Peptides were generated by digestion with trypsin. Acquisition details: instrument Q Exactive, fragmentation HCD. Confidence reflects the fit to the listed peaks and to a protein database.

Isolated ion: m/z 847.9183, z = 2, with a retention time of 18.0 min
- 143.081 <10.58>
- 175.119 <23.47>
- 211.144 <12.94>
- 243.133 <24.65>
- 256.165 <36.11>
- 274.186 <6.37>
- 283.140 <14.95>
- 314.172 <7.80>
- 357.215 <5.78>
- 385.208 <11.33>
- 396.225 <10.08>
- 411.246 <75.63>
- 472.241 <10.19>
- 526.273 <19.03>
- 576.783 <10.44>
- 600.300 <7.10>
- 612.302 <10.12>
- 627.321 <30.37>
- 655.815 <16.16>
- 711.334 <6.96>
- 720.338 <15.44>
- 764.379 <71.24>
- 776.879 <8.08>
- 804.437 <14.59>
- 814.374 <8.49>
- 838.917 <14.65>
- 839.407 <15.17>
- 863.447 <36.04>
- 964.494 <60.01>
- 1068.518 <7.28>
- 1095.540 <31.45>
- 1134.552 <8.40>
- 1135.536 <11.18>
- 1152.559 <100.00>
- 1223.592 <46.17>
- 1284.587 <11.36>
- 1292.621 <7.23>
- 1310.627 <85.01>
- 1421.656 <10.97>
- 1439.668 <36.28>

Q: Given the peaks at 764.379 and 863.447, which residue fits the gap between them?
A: Measured gap 99.068 versus residue mass 99.068: a match to valine (V).

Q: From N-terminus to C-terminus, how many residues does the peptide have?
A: It contains 16 residues.

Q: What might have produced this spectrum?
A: AALESAGMTVHTDHVR
Est. probability: 99%

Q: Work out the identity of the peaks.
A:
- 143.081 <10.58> b2
- 175.119 <23.47> y1
- 211.144 <12.94> n/a
- 243.133 <24.65> int. LE
- 256.165 <36.11> b3
- 274.186 <6.37> y2
- 283.140 <14.95> n/a
- 314.172 <7.80> int. ALE
- 357.215 <5.78> a4
- 385.208 <11.33> b4
- 396.225 <10.08> n/a
- 411.246 <75.63> y3
- 472.241 <10.19> b5
- 526.273 <19.03> y4
- 576.783 <10.44> y10 2+
- 600.300 <7.10> b7
- 612.302 <10.12> y11 2+
- 627.321 <30.37> y5
- 655.815 <16.16> y12 2+
- 711.334 <6.96> b14 2+
- 720.338 <15.44> y13 2+
- 764.379 <71.24> y6
- 776.879 <8.08> y14 2+
- 804.437 <14.59> n/a
- 814.374 <8.49> b9-H2O
- 838.917 <14.65> parent-H2O 2+
- 839.407 <15.17> parent-NH3 2+
- 863.447 <36.04> y7
- 964.494 <60.01> y8
- 1068.518 <7.28> b11
- 1095.540 <31.45> y9
- 1134.552 <8.40> y10-H2O
- 1135.536 <11.18> y10-NH3
- 1152.559 <100.00> y10
- 1223.592 <46.17> y11
- 1284.587 <11.36> b13
- 1292.621 <7.23> y12-H2O
- 1310.627 <85.01> y12
- 1421.656 <10.97> b14
- 1439.668 <36.28> y13

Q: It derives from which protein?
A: LUD domain-containing protein (HMP0721_2472, E6MKD6, Pseudoramibacter alactolyticus), residues 60 to 75.

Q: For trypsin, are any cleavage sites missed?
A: Zero.

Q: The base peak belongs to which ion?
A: The peak at m/z 1152.559 belongs to y10, i.e. the last 10 residues (GMTVHTDHVR), charge 1+.

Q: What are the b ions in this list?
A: b2, b3, b4, b5, b7, b11, b13 and b14.